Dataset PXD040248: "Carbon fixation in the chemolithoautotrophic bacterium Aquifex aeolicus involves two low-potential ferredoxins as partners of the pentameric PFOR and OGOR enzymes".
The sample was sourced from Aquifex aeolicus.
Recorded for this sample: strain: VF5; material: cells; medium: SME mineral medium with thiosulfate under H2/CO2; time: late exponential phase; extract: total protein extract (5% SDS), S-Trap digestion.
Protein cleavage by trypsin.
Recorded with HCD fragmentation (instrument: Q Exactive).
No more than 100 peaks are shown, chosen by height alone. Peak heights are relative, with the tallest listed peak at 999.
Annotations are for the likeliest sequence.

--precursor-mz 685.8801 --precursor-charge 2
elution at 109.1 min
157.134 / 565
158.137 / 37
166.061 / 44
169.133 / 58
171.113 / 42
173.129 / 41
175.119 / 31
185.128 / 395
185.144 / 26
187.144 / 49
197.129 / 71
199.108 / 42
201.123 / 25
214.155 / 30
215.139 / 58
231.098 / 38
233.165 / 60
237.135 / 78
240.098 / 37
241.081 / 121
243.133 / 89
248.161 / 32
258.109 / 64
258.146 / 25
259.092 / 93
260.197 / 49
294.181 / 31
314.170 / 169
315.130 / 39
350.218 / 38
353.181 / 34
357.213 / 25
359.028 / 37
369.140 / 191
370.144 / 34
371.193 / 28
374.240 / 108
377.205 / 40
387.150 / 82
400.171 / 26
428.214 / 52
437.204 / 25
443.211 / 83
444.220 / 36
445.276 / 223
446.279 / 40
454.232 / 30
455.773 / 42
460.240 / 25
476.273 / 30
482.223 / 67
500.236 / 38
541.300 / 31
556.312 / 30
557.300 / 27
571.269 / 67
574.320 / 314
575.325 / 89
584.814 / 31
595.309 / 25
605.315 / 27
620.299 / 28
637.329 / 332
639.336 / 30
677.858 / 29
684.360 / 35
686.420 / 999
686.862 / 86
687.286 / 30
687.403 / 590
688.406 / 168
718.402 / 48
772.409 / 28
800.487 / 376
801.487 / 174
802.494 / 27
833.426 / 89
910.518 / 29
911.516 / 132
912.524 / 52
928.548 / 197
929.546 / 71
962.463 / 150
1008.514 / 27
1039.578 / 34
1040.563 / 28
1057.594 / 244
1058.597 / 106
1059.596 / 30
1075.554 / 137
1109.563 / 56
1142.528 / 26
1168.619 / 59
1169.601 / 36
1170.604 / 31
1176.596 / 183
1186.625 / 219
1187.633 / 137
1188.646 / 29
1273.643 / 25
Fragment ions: 157.134 [a2] | 158.137 [a2 isotope] | 185.128 [b2] | 215.139 [LE-CO internal] | 231.098 [EE-CO internal] | 240.098 [EQ-H2O internal] | 241.081 [EE-H2O internal] | 243.133 [LE internal] | 258.109 [EQ internal] | 259.092 [EE internal] | 260.197 [y2] | 314.170 [b3] | 315.130 [EAN internal] | 353.181 [EQI-H2O internal] | 357.213 [y3-NH3] | 369.140 [EEQ-H2O internal] | 370.144 [EEQ-H2O internal isotope] | 371.193 [EQI internal] | 374.240 [y3] | 387.150 [EEQ internal] | 428.214 [IEAN internal] | 443.211 [b4] | 445.276 [y4] | 446.279 [y4 isotope] | 455.773 [y8-H2O++] | 500.236 [LEEQ internal] | 556.312 [y5-H2O] | 557.300 [y5-NH3] | 571.269 [b5] | 574.320 [y5] | 575.325 [y5 isotope] | 584.814 [y10-H2O++] | 800.487 [y7] | 801.487 [y7 isotope] | 802.494 [y7 2nd isotope] | 911.516 [y8-NH3] | 912.524 [y8-NH3 isotope] | 928.548 [y8] | 929.546 [y8 isotope] | 1039.578 [y9-H2O] | 1040.563 [y9-NH3] | 1057.594 [y9] | 1058.597 [y9 isotope] | 1059.596 [y9 2nd isotope] | 1168.619 [y10-H2O] | 1169.601 [y10-NH3] | 1170.604 [y10-NH3 isotope] | 1186.625 [y10] | 1187.633 [y10 isotope] | 1188.646 [y10 2nd isotope]
First choice: ALEEQIIEANLK [99%]
Calculated mass: 1369.7453 Da
Backbone bonds with an ion: 8 of 11
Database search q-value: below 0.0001
From protein: Chaperone protein ClpB (clpB, O67588)
Position in protein: 554-565
Protein's organism: Aquifex aeolicus
Order not fixed by the main ion series: A1-L2, L11-K12
Looks chimeric with: VPTLEDLEVTEK/2 at m/z 686.86, with 197.129 [b2] | 377.205 [y3] | 476.273 [y4] | 605.315 [y5] | 718.402 [y6] | 833.426 [y7] | 962.463 [y8] | 1075.554 [y9] | 1176.596 [y10] | 1273.643 [y11]